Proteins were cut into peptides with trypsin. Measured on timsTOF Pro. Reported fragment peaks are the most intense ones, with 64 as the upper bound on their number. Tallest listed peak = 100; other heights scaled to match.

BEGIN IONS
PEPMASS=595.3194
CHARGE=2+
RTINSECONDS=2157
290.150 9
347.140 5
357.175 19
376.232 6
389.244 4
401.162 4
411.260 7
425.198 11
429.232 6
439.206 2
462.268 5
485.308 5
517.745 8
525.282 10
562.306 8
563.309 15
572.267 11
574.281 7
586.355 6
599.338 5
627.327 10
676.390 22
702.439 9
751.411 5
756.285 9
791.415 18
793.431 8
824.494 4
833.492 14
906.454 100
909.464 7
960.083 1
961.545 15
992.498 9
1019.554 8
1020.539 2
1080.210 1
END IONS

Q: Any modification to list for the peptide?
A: No, none.

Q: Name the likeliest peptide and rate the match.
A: GIIDDITSLSR (0.99)

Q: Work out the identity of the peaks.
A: [(462.27, "y4+"), (563.31, "y5+"), (599.34, "a6+"), (627.33, "b6+"), (676.39, "y6+"), (791.42, "y7+"), (906.45, "y8+")]

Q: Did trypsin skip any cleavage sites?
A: No, none.

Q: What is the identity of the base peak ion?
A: m/z 906.454 is labelled y8+, which refers to the last 8 residues (DDITSLSR), charge 1+.

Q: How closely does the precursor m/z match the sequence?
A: From the calculated m/z, 595.3248, an error of -9.0 ppm follows.

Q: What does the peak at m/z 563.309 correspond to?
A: At m/z 563.309: y5+, corresponding to the last 5 residues (TSLSR), charge 1+.